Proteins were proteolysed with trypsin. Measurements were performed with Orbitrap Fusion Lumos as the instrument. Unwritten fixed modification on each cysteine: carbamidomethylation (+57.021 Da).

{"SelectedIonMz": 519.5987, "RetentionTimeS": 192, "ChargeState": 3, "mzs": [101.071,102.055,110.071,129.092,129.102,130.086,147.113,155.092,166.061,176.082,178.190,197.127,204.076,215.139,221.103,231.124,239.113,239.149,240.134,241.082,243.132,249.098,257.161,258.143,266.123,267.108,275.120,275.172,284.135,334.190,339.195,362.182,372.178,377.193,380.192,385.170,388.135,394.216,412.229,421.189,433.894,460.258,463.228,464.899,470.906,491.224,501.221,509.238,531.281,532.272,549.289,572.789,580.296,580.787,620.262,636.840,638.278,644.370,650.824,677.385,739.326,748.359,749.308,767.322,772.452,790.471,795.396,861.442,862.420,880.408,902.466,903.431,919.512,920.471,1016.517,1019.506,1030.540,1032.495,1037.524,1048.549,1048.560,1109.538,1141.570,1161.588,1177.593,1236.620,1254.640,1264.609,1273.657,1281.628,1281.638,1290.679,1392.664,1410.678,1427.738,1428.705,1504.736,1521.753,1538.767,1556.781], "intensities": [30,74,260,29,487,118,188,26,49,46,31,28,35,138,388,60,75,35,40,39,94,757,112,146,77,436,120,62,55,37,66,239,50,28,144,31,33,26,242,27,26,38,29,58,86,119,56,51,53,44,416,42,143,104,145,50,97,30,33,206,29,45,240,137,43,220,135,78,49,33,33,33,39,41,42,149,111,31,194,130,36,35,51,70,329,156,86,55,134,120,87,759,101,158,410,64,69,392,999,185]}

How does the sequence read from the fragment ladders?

At charge 3+, a precursor m/z of 519.5987 gives a neutral mass of 1555.774 Da.

The y series is read from the C-terminus and starts from water plus a proton (19.018):
y1 147.113: +128.095 = K
y2 275.172: +128.059 = Q
y3 412.229: +137.057 = H
y4 549.289: +137.060 = H
y5 677.385: +128.096 = K
y6 790.471: +113.086 = L/I
y7 919.512: +129.041 = E
y8 1048.549: +129.037 = E
y9 1177.593: +129.044 = E
y10 1290.679: +113.086 = L/I
y11 1427.738: +137.059 = H
Remaining mass between the last y ion and MH+: 129.04 = E

b ladder, read from the N-terminal end, beginning with a proton (1.007):
b2 267.108: +266.101 = tentatively E + H, order unknown
b3 380.192: +113.084 = L/I
b4 509.238: +129.046 = E
b5 638.278: +129.040 = E
b6 767.322: +129.044 = E
b7 880.408: +113.086 = L/I
b? 1410.678: +530.270 = an open gap
From the last b ion to the whole peptide (MH+, less water): 128.09 = K

Result: EHLEEEIKHHQK, 1555.774 Da (calculated). The ladders do not distinguish L from I.

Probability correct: 0.99
Labelled peaks:
imm Q 101.071
a1 102.055
imm H 110.071
y1-H2O 129.102
y1-NH3 130.086
y1 147.113
internal LE-CO 215.139
a2 239.113
internal LE 243.132
b2-H2O 249.098
y2-H2O 257.161
y2-NH3 258.143
internal HQ 266.123
b2 267.108
y2 275.172
y5++ 339.195
b3-H2O 362.182
internal LEE 372.178
b3 380.192
internal EEE 388.135
y3 412.229
y7++ 460.258
b4-H2O 491.224
internal LEEE 501.221
b4 509.238
y4-H2O 531.281
y4 549.289
y9-H2O++ 580.296
y9-NH3++ 580.787
b5-H2O 620.262
y10-H2O++ 636.840
b5 638.278
y5 677.385
a6 739.326
b6-H2O 749.308
b6 767.322
y6 790.471
b7 880.408
y7 919.512
y8-H2O 1030.540
y8 1048.549
y9 1177.593
b10-H2O 1264.609
y10-NH3 1273.657
y10 1290.679
b11-H2O 1392.664
b11 1410.678
y11 1427.738
p 1556.781